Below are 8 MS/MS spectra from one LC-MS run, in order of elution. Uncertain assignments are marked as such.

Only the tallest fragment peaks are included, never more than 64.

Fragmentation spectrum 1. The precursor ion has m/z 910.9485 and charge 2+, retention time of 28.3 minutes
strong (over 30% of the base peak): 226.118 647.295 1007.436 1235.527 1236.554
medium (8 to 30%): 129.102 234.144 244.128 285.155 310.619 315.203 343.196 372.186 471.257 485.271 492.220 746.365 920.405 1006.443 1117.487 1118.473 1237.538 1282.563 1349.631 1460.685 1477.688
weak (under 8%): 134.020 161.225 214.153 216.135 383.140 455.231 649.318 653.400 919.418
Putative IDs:
  VSGVQITQSSGQPNSDSK with an M+2 precursor	probable, 90%
Annotation:
129.102	y1-H2O
216.135	a3
226.118	b3-H2O
234.144	y2
244.128	b3
285.155	GVQ internal
315.203	a4
343.196	b4
372.186	SGVQ internal
471.257	b5
647.295	y6
919.418	y9
1006.443	y10
1117.487	y11-NH3
1235.527	y12

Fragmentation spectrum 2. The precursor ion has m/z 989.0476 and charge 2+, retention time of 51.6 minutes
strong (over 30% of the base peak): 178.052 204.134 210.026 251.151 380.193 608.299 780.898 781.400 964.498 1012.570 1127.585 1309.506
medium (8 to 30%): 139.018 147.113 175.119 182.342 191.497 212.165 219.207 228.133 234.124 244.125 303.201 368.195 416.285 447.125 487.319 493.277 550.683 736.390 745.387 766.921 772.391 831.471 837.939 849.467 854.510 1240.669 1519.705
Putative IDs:
  LHEIDKLN(deam)GTPAAQALVGK with an M+1 precursor	probable, 90%
Annotation:
147.113	y1
204.134	y2
244.125	DK internal
251.151	b2
303.201	y3
380.193	b3
416.285	y4
487.319	y5
493.277	b4
608.299	b5
736.390	b6
745.387	b14^2
772.391	b15-NH3^2
780.898	b15^2
781.400	b15^2 13C
831.471	b7-H2O
849.467	b7
854.510	y9
964.498	b8
1012.570	y11
1127.585	y12
1240.669	y13

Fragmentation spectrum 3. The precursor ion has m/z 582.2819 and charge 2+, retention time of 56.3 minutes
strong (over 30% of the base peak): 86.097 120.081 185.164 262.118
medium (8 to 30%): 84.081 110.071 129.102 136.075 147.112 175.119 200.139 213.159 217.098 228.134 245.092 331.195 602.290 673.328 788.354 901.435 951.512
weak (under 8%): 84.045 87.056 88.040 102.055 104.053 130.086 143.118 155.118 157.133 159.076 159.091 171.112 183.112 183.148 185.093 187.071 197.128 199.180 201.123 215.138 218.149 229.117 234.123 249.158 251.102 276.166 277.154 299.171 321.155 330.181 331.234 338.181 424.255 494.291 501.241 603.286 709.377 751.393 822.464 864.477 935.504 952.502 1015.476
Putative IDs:
  FNLDATYYR with an M+1 precursor	secure, 99%
Annotation:
86.097	imm L/I
87.056	imm N
88.040	imm D
120.081	imm F
136.075	imm Y
159.076	DA-CO internal
175.119	y1
187.071	DA internal
200.139	NL-CO internal
201.123	LD-CO internal
228.134	NL internal
229.117	LD internal
234.123	a2
245.092	b2-NH3
262.118	b2
321.155	y2-NH3
338.181	y2
501.241	y3
602.290	y4
673.328	y5
788.354	y6
901.435	y7
1015.476	y8

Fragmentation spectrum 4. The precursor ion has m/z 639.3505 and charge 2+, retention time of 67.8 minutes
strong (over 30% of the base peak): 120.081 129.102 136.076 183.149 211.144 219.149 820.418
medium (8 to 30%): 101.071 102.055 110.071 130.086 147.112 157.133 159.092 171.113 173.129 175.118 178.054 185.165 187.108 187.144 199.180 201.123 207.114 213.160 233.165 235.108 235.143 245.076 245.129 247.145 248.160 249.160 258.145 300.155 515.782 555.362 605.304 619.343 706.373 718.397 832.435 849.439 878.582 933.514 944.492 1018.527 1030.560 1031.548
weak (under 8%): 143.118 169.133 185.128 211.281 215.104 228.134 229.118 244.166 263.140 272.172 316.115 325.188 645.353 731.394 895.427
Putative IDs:
  VFPINSPFVEK with an M+1 precursor	secure, 99%
Annotation:
102.055	imm E
120.081	imm F
129.102	y1-H2O
130.086	y1-NH3
147.112	y1
219.149	a2
247.145	b2
258.145	y2-H2O
325.188	PIN internal
515.782	y9^2
619.343	y5
706.373	y6
820.418	y7
933.514	y8
1030.560	y9

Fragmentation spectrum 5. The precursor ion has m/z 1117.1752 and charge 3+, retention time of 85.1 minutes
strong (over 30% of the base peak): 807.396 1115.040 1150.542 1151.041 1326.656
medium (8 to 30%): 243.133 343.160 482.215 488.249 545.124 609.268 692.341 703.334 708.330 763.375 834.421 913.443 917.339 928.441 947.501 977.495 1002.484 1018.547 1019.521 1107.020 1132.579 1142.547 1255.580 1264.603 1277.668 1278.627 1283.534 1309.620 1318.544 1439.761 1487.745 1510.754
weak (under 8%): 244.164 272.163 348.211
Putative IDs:
  ELM(ox)NGC(cam)DNLDPAFSEEAIGHNALAAGFQGQR with an M+1 precursor	favoured, 65%
  ELM(ox)N(deam)GC(cam)DNLDPAFSEEAIGHNALAAGFQGQR	outside chance, 20%
The 1 Da shift has two readings: isotope or deamidation.
Annotation (first sequence):
243.133	b2
343.160	DNL internal
488.249	y4
692.341	y6
763.375	y7
834.421	y8
928.441	y18^2
947.501	y9
1018.547	y10
1132.579	y11
1309.620	y13-NH3
1326.656	y13
1439.761	y14
1510.754	y15

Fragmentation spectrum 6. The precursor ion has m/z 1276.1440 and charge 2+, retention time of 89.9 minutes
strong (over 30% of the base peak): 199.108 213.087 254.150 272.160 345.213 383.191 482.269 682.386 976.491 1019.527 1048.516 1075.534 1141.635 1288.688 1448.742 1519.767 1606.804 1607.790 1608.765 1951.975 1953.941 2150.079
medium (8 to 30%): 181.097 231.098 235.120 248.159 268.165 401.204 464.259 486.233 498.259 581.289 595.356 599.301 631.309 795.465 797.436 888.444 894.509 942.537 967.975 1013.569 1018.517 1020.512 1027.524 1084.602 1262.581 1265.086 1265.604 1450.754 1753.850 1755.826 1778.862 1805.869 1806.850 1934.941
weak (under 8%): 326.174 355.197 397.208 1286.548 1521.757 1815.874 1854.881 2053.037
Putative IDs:
  GITEPTPTFSAC(cam)FGAAFLSLHPTK with an M+1 precursor	secure, 99%
Annotation:
181.097	PT-H2O internal
199.108	PT internal
213.087	TE-H2O internal
231.098	TE internal
235.120	HP internal
248.159	y2
254.150	b3-H2O
272.160	b3
345.213	y3
383.191	b4-H2O
397.208	PTPT internal
401.204	b4
464.259	y4-H2O
482.269	y4
498.259	b5
581.289	b6-H2O
595.356	y5
599.301	b6
631.309	PTPTFS internal
682.386	y6
795.465	y7
942.537	y8
967.975	y18-NH3^2
976.491	y18^2
1013.569	y9
1018.517	y19-NH3^2
1075.534	y20^2
1084.602	y10
1141.635	y11
1262.581	b12
1288.688	y12
1448.742	y13
1519.767	y14
1606.804	y15
1608.765	b16
1753.850	y16
1755.826	b17
1934.941	y18-NH3
1951.975	y18
2053.037	y19
2150.079	y20

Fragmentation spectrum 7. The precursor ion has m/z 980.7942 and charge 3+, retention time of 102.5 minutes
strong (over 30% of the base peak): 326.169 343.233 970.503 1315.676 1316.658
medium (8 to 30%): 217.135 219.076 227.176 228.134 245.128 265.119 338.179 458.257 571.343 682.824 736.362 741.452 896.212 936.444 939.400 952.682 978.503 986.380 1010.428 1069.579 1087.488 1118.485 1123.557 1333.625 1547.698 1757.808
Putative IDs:
  ESAPGTGFNAATEEYVDMVDNGILDPVK with an M+1 precursor	probable, 85%
Annotation:
326.169	LDP internal
343.233	y3
458.257	y4
571.343	y5
741.452	y7
970.503	y9
1069.579	y10
1087.488	b12-NH3
1315.676	y12

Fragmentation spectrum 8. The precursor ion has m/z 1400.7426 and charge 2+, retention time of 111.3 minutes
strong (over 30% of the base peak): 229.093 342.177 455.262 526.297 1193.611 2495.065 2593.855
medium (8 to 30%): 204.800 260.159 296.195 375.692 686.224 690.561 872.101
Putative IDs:
  GGNIIALAAELYASDHVPYLLEMIAR	outside chance, 30%
  NNILAQAGQSMLAQANQSTQGVLSLLQ with an M+2 precursor	outside chance, 25%
More than one peptide fits the precursor and some of the fragments.
Annotation (first sequence):
229.093	b3
342.177	b4
455.262	b5
526.297	b6

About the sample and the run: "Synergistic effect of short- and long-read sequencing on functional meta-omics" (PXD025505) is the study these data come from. Sample conditions: organism: human gut metagenome; material: feces; clinical group: healthy; extract: protein fraction from sequential DNA/RNA/protein extraction, in-gel tryptic digest. Proteolysis was carried out with trypsin. Source instrument: Q Exactive HF.